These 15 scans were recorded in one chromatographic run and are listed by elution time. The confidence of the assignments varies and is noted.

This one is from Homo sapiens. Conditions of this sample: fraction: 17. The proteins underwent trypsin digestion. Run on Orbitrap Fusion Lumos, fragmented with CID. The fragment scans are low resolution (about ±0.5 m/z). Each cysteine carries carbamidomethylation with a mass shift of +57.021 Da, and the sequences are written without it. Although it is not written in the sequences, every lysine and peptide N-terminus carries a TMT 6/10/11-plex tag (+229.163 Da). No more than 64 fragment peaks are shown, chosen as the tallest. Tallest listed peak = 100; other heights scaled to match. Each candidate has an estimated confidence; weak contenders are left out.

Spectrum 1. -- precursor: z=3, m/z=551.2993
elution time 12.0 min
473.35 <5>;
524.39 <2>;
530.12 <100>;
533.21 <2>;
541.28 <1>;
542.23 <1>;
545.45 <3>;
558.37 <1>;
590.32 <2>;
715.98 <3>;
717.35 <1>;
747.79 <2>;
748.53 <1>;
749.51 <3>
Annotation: prec-H2O³⁺ (545.45)
Peptide call: SREQM[Oxidation]SSQPK (0.60)

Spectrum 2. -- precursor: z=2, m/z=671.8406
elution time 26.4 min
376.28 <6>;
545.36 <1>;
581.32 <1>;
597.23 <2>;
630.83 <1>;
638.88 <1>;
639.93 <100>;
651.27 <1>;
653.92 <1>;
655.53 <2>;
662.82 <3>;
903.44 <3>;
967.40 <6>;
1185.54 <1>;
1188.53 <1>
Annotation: y1 (376.28); y3 (651.27); prec-H2O²⁺ (662.82); b6 (967.40)
Peptide call: SVEM[Oxidation]CDK (0.90)

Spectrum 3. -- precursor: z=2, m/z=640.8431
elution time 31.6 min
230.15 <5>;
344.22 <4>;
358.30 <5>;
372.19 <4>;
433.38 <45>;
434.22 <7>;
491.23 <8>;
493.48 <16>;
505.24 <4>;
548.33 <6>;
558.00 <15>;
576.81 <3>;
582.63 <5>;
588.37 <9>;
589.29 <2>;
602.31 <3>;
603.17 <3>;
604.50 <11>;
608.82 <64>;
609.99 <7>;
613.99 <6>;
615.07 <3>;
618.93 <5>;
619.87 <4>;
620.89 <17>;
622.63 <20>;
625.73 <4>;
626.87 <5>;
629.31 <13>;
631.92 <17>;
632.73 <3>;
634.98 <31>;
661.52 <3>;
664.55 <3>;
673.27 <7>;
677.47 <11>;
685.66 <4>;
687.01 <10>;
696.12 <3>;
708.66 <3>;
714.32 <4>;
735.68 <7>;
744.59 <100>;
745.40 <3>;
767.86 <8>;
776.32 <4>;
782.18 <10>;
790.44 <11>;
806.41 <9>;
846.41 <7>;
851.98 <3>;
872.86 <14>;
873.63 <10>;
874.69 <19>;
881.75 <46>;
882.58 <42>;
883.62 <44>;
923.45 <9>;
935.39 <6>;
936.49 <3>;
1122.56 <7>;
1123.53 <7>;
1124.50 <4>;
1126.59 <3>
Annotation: b1 (358.30); y3-H2O (372.19); y4 (491.23); b2 (505.24); y5-H2O (602.31); b3 (604.50); prec-H2O²⁺ (631.92); b4 (661.52); y6 (677.47); y7 (776.32); b5 (790.44); y8 (923.45)
Peptide call: QFVGETQSR (0.90)

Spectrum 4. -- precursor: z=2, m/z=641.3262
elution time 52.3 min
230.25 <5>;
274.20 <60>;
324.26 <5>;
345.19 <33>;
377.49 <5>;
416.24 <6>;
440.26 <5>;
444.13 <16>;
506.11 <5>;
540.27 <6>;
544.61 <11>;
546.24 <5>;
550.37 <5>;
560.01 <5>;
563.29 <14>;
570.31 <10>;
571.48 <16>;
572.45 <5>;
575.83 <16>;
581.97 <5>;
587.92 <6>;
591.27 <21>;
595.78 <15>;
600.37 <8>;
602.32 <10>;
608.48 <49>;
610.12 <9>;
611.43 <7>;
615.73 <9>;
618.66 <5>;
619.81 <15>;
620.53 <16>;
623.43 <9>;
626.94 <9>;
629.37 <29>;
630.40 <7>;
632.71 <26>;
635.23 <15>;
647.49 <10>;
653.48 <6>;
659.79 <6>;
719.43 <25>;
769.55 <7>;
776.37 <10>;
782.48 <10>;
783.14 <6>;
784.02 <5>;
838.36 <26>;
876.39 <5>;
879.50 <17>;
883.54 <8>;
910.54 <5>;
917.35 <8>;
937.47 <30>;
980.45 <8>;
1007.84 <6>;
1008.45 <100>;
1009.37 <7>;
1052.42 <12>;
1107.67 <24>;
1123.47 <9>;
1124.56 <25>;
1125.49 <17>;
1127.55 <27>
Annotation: y2 (274.20); b1 (345.19); a2 (416.24); y4-NH3 (546.24); y4 (563.29); b3 (591.27); b4 (719.43); y6 (838.36); b5 (879.50); y7 (937.47); a6 (980.45); b6 (1008.45); b6 M+1 (1009.37); b7 (1107.67)
Peptide call: DVFQCEVR (0.99)

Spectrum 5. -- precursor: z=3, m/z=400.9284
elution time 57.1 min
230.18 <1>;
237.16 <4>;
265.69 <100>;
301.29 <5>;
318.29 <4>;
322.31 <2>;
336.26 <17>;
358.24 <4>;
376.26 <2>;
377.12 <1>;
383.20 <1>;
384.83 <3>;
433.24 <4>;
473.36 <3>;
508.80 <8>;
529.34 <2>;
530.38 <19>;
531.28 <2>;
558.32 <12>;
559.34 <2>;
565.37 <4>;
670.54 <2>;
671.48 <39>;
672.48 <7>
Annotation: y3²⁺ (265.69); y4²⁺ (322.31); b5²⁺ (336.26); y1 (376.26); b6²⁺ (384.83); y2 (433.24); y3 (530.38); y3 M+1 (531.28); b4 (558.32); b4 M+1 (559.34); b5 (671.48); b5 M+1 (672.48)
Peptide call: GASLLPGK (0.80); or VGTALPGK (0.15)

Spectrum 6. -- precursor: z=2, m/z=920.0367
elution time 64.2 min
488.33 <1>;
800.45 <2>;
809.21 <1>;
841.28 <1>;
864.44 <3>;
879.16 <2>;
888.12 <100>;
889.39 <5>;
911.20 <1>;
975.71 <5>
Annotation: b5 (864.44); y4 (975.71)
Peptide call: M[Oxidation]IMQDKLEK (0.35); or MIM[Oxidation]QDKLEK (0.25)

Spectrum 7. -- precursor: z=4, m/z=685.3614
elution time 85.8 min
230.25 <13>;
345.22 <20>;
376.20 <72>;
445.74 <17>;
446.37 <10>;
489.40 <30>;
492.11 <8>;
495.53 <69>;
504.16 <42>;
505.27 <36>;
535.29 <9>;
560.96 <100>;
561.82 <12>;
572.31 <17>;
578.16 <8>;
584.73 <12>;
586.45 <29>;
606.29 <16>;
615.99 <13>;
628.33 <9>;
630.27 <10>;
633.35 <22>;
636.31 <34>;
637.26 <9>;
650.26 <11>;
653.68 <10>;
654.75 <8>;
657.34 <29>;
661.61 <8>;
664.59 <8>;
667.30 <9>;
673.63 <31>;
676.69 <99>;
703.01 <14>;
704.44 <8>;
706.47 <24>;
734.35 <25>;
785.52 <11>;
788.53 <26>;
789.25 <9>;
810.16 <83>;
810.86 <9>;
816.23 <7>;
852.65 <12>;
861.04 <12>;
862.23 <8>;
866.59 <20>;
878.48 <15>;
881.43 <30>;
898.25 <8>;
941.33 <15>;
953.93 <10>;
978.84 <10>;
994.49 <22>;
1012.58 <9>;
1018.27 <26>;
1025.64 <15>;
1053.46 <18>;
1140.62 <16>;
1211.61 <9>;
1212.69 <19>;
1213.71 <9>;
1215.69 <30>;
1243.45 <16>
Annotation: b1 (345.22); y1 (376.20); b7²⁺ (504.16); b8²⁺ (560.96); y3 (633.35); b10²⁺ (667.30); y4 (704.44); b12²⁺ (788.53); y12²⁺ (810.16); y5-NH3 (816.23); b13²⁺ (852.65); y13²⁺ (866.59); b15²⁺ (953.93); b16²⁺ (1018.27); b17²⁺ (1053.46)
Peptide call: DHIVLTVLPDQDQSDEAQEK (0.99)

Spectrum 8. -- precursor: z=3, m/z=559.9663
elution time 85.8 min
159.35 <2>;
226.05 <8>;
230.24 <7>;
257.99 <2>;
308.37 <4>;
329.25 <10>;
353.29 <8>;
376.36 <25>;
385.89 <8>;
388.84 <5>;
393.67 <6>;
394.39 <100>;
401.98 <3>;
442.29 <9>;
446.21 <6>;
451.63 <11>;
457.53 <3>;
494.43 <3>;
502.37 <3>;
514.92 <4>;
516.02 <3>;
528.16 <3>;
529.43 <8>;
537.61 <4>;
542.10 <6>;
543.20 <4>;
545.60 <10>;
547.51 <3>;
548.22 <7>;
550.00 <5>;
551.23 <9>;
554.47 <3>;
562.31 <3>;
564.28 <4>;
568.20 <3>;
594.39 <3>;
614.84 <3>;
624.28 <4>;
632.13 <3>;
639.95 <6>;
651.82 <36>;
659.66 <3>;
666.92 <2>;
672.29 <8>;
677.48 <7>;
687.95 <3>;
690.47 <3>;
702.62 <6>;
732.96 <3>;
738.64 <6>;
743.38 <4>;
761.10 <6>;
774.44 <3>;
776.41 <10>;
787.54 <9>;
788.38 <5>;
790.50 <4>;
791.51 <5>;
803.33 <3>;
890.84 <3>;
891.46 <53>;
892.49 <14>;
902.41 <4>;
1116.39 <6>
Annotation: b4²⁺ (353.29); y1 (376.36); b5²⁺ (388.84); y4²⁺ (394.39); y5²⁺ (451.63); y2 (562.31); b9²⁺ (651.82); y3 (690.47); b5 (776.41); y4 (787.54); y4 M+1 (788.38); b6 (891.46); b6 M+1 (892.49); y5 (902.41)
Peptide call: MLCAADPQWK (0.99)

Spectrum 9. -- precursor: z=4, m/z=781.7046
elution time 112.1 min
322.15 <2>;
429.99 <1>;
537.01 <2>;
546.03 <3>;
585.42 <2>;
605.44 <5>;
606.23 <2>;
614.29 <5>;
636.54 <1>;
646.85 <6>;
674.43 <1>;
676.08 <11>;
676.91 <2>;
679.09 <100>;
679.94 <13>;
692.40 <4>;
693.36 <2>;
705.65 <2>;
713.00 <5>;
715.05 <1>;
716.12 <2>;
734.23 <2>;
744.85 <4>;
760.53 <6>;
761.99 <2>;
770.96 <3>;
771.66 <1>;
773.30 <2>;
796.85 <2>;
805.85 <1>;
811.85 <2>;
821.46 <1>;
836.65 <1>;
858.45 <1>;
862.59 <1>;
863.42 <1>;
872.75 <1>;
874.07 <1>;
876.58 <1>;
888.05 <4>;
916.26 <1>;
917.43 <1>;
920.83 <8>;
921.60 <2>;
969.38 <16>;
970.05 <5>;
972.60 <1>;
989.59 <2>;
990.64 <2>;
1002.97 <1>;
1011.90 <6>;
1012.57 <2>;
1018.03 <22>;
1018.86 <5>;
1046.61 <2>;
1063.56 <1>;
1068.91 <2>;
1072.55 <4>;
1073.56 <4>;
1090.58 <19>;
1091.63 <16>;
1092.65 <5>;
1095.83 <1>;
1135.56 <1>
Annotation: b3 (605.44); y15³⁺ (614.29); y10²⁺ (676.08); y17³⁺ (679.09); b4 (692.40); b4 M+1 (693.36); y15²⁺ (920.83); y16²⁺ (969.38); b7 (989.59); y17²⁺ (1018.03); b8-H2O (1072.55); b8 (1090.58); b8 M+1 (1091.63)
Peptide call: EFVSPSLTPPPAIAHPALPTIPERK (0.90)

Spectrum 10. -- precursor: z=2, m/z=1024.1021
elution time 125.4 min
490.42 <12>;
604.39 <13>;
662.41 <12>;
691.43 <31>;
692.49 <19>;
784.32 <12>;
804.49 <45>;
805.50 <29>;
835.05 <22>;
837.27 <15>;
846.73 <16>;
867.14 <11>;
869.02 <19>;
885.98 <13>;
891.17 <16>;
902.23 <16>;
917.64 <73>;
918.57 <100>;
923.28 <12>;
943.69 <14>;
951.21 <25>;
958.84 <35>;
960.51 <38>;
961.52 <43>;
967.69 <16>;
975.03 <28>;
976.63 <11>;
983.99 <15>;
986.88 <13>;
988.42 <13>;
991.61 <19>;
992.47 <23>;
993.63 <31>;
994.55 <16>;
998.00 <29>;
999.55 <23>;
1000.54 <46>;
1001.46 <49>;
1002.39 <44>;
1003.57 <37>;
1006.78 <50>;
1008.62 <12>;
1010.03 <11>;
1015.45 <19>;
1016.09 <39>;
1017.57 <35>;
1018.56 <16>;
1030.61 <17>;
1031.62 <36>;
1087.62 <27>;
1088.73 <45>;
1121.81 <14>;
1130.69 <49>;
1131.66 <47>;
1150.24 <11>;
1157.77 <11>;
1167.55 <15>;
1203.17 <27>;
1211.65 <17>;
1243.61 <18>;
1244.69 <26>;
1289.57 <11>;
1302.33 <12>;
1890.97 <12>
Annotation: y2 or b2 (490.42); y3 or b3 (604.39); y4 or b4 (691.43); b5 (804.49); b5 M+1 (805.50); b6 (917.64); y7 (960.51); y8-H2O (999.55); y8-NH3 (1000.54); prec-H2O²⁺ (1015.45); y8 (1017.57); y8 M+1 (1018.56); b7 (1030.61); b8 (1087.62); y9 (1130.69); y10 (1243.61)
Peptide call: LFNSLLLGPTASNNK (0.99)

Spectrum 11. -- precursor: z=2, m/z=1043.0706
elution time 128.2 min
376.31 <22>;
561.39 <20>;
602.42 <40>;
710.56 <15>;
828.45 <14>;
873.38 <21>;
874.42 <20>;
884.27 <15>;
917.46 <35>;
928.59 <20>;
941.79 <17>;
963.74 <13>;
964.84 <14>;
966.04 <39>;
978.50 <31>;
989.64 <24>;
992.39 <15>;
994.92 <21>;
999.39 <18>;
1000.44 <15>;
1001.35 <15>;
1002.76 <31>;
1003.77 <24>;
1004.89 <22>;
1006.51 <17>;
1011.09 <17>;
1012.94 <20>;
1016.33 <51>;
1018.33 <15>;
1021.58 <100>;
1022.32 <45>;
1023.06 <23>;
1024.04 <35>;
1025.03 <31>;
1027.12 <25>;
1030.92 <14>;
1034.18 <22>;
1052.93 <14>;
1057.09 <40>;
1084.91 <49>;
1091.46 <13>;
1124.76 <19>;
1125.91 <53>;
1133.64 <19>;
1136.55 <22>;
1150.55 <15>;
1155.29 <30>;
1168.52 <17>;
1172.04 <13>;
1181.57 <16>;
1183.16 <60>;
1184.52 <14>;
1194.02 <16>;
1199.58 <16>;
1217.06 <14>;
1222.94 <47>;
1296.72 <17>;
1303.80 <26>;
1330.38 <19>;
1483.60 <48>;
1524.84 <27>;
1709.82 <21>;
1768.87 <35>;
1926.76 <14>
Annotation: y1 (376.31); b3 (561.39); y3 (602.42); y6 (917.46); prec-H2O²⁺ (1034.18); y8 (1133.64); b8-H2O (1150.55); b8 (1168.52); y9 (1296.72); b11 (1483.60); y11 (1524.84); b13 (1709.82); y13 (1768.87)
Peptide call: SPFPMYSETVDLIK (0.99)

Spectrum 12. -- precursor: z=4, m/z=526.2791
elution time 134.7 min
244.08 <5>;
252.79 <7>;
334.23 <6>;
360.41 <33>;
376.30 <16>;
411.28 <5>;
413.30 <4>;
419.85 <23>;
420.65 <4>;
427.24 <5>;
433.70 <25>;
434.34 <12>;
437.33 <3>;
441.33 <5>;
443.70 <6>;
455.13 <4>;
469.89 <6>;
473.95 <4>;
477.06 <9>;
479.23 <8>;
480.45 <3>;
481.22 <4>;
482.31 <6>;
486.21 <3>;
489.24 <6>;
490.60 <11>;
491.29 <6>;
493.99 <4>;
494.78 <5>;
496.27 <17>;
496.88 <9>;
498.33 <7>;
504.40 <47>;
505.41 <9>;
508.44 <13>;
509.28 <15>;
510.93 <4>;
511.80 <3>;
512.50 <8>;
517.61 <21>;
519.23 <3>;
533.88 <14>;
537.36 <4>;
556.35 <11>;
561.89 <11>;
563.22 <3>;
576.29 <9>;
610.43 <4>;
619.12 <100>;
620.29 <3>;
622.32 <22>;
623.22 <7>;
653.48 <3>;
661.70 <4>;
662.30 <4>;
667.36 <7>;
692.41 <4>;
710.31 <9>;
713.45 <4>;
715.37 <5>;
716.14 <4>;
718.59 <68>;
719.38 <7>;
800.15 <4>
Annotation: b4²⁺ (360.41); y1 (376.30); y6²⁺ (496.27); y2 (504.40); y2 M+1 (505.41); b2 (508.44); b7²⁺ (556.35); y7²⁺ (561.89); y8²⁺ (619.12); b3 (622.32); b3 M+1 (623.22); y3 (667.36); y9²⁺ (692.41); b10²⁺ (718.59)
Peptide call: FMNPFNMPNLYQK (0.99)

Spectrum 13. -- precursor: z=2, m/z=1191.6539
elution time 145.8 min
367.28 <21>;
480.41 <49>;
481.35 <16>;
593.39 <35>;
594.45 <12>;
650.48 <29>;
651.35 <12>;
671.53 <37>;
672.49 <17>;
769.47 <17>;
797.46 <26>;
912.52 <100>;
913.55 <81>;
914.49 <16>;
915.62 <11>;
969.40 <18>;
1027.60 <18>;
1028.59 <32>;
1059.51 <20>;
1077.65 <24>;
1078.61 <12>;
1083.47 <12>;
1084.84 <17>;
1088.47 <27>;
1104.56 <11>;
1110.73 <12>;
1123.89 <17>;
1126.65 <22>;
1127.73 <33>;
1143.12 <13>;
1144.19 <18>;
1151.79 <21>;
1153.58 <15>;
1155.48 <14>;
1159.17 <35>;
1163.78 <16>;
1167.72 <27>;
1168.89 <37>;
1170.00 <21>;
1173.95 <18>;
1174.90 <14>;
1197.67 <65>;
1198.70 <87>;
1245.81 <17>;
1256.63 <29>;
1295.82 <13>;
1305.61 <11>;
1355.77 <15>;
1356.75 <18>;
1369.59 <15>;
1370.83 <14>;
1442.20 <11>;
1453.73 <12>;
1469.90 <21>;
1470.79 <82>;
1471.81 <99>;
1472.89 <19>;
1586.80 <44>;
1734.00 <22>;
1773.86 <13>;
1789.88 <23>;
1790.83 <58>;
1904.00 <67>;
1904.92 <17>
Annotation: b1 (367.28); b2 (480.41); b2 M+1 (481.35); b3 (593.39); b3 M+1 (594.45); b4 (650.48); b4 M+1 (651.35); y6 (671.53); y6 M+1 (672.49); a5 (769.47); b5 (797.46); b6 (912.52); y8 (914.49); y8 M+1 (915.62); y9 (1027.60); b19²⁺ (1104.56); y10 (1126.65); b9-H2O (1167.72); y11 (1197.67); b10 (1256.63); b11 (1355.77); y13 (1369.59); y14-NH3 (1453.73); y14 (1470.79); y17 (1789.88)
Peptide call: HILGFDTGDAVLNEAAQILR (0.99)

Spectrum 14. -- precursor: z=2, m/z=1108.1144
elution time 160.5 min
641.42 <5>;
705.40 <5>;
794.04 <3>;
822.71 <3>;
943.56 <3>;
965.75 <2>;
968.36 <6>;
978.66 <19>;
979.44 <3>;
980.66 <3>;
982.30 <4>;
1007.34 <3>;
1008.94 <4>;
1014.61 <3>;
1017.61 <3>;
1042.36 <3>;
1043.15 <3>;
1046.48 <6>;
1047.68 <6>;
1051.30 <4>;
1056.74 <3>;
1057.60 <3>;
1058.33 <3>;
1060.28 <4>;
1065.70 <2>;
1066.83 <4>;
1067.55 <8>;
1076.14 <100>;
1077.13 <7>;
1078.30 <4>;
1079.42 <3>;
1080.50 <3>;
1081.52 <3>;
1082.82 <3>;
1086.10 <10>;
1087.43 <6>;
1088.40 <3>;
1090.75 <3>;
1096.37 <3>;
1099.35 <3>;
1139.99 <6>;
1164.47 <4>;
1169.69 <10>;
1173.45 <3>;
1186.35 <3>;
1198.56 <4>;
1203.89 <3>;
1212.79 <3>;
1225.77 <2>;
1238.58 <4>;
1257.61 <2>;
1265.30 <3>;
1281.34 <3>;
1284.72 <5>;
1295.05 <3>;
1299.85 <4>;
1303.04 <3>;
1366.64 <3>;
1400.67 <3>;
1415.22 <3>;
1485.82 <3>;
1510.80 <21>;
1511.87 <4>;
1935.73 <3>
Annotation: b4 (705.40); y9 (943.56); b7 (1046.48); y10 (1056.74); y11 (1169.69); y12 (1284.72); y14 (1510.80); y14 M+1 (1511.87)
Peptide call: NM[Oxidation]TIPEDILGEIAVSIVR (0.90)

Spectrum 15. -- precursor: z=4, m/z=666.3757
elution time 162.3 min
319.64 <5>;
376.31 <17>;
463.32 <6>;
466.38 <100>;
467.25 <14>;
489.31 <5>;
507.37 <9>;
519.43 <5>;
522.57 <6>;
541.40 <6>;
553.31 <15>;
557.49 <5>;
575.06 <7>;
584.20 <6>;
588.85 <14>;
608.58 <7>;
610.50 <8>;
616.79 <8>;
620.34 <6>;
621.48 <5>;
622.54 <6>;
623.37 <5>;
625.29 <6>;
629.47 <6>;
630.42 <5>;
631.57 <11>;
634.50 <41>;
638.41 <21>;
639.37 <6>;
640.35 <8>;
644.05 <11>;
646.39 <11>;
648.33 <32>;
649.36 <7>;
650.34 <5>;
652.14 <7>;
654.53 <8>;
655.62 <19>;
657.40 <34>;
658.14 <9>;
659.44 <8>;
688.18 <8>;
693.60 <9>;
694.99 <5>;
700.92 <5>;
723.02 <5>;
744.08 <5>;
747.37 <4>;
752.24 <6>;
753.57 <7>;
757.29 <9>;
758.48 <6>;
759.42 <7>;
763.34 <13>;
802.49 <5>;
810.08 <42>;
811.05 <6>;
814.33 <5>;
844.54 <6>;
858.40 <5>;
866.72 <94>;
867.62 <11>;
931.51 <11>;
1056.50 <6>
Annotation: y1 (376.31); y6²⁺ (466.38); y2-H2O (489.31); y2 (507.37); y3-H2O (620.34); y3 (638.41); y3 M+1 (639.37); b4-H2O (640.35); y10²⁺ (700.92); b12²⁺ (753.57); b13²⁺ (810.08); b14²⁺ (866.72); y6 (931.51)
Peptide call: MPSLFISGLSDQLIPPVMMK (0.90)